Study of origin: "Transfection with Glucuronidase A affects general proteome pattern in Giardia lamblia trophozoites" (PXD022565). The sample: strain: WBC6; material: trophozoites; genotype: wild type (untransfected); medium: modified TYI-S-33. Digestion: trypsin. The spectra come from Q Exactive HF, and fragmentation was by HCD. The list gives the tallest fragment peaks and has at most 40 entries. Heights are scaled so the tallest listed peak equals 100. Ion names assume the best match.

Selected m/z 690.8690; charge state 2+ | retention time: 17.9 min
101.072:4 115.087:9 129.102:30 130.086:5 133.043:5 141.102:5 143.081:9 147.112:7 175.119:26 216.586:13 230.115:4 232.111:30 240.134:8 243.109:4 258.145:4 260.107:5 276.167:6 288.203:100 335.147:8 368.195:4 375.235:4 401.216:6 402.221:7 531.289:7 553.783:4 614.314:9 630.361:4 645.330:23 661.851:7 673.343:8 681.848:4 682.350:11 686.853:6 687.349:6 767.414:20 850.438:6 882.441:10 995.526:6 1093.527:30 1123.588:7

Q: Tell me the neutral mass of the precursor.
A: 1379.723 Da, obtained as 2 × (m/z − 1.00728).

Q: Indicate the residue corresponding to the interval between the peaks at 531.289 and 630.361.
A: Gap of 99.072 observed, consistent with residue mass 99.068 for valine (V).

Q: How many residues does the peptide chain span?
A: 11 residues in total.

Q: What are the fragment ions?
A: 175.12 y1 +R, 288.20 y2 +I, 531.29 y4 +QD, 630.36 y5 +V, 767.41 y6 +H, 882.44 y7 +D, 995.53 y8 +L, 1123.59 y9 +Q, 258.15 b2 +KE, 614.31 b5 +QLD, 850.44 b7 +HV, 1093.53 b9 +QD, 553.78 y9-NH3(2+), 240.13 b2-H2O, 368.20 b3-H2O, 682.35 precursor-NH3(2+), 101.07 Q immonium

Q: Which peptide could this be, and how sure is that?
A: KEQLDHVQDIR - 0.90

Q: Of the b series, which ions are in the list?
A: b2, b5, b7 and b9.

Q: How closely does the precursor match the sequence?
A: The calculated m/z is 690.8651, so the error is +5.6 ppm.

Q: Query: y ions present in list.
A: y1, y2, y4, y5, y6, y7, y8 and y9.